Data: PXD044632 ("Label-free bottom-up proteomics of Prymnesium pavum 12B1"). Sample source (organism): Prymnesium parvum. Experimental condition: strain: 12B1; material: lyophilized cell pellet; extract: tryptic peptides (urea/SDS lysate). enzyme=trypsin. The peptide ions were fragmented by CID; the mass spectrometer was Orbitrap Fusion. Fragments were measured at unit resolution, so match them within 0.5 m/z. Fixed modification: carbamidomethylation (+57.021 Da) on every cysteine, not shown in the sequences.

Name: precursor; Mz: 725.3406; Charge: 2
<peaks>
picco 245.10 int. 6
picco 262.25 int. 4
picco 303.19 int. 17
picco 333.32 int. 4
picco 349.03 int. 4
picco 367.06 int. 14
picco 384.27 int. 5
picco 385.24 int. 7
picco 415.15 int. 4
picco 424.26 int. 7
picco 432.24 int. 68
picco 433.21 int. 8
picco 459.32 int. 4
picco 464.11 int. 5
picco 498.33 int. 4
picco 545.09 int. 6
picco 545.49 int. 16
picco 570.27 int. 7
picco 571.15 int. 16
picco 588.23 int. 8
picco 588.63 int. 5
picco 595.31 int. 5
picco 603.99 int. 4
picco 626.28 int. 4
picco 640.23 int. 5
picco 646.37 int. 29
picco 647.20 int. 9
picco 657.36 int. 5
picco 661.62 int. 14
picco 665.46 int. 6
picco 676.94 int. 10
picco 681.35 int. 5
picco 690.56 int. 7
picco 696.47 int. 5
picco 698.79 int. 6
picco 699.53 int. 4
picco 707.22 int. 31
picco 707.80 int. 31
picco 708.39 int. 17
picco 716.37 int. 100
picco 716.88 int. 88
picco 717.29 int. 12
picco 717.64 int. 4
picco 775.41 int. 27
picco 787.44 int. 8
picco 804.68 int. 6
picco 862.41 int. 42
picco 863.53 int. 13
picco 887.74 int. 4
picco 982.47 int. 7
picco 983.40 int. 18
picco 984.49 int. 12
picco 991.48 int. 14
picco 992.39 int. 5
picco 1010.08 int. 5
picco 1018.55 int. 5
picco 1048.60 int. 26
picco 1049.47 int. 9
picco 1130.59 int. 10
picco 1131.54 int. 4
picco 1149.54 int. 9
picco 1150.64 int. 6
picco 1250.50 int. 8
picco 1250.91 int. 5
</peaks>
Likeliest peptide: QATTGESETIEQR (prob. 99%)
Elemental formula: C57H96N18O26; Bonds covered: 11 of 12; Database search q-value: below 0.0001; From protein: NAD(P)-binding domain-containing protein (AB1Y20_012507, A0AB34IJM2); Location: 389-401; Measured neutral mass: 1448.667 Da; Order not fixed by the main ion series: Q12-R13
Fragment matches:
parent-H2O++ 716.37
y(3) 432.24
y(7) 862.41
y(5) 646.37
y(6) 775.41
y(9) 1048.60
y(2) 303.19
y(4) 545.49
y(12)++ 661.62
y(8) 991.48
y(7) isotope 863.53
b(11)-NH3 1130.59
y(5) isotope 647.20
y(9) isotope 1049.47
y(10) 1149.54
y(11) 1250.50
b(6) 588.23
y(3) isotope 433.21
b(4)-NH3 385.24
b(6)-H2O 570.27
y(10) isotope 1150.64
b(4)-H2O 384.27
b(10) 1018.55
y(8) isotope 992.39
b(7)-H2O 657.36
b(5) 459.32
y(3)-NH3 415.15